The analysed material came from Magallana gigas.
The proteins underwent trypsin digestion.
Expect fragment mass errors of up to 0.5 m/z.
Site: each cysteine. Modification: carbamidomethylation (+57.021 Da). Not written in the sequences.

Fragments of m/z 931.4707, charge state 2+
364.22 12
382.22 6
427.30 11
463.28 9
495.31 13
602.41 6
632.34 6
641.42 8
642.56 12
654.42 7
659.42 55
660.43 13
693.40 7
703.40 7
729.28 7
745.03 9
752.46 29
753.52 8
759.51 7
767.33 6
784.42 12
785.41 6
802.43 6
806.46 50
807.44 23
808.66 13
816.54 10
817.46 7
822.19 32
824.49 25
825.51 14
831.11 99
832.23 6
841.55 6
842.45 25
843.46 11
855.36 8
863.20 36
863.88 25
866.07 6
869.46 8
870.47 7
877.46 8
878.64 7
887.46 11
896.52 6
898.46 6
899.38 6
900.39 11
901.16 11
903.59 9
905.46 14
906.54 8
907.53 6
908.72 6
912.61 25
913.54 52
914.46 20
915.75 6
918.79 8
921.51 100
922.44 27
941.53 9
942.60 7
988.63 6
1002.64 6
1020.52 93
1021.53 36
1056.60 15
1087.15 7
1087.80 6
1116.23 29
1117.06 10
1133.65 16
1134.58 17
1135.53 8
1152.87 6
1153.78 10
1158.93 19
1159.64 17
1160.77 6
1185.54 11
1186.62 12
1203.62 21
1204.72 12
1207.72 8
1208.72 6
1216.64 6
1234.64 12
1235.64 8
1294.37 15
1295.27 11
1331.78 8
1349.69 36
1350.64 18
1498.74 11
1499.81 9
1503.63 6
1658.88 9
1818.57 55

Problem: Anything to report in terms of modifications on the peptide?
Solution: No reportable modification.

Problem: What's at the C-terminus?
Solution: Lysine (K).

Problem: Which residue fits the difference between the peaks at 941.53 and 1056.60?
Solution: With a residue mass of 115.03, aspartate (D) matches the gap of 115.07.

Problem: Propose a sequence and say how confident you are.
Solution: SNPTIDTLVDFPVVCGK
Certainty: 99%

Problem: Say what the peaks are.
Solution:
y3 364.22
b4-18 382.22
y4 463.28
b5-18 495.31
y6-18 641.42
y6 659.42
y6+i 660.43
b7 729.28
y7 806.46
y7+i 807.44
y15-18^2 822.19
b8-18 824.49
b8-18+i 825.51
y15^2 831.11
b8 842.45
b8+i 843.46
a9 913.54
y8 921.51
b9 941.53
b9+i 942.60
y9-18 1002.64
y9 1020.52
y9+i 1021.53
b10 1056.60
y10 1133.65
b11-18 1185.54
b11-17 1186.62
b11 1203.62
b11+i 1204.72
y11-18 1216.64
y11 1234.64
y11+i 1235.64
y12-18 1331.78
y12 1349.69
y12+i 1350.64
b14 1498.74
b14+i 1499.81
b15 1658.88

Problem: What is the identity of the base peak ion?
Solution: Identity of m/z 921.51: y8 - the last 8 residues (DFPVVCGK), charge 1+.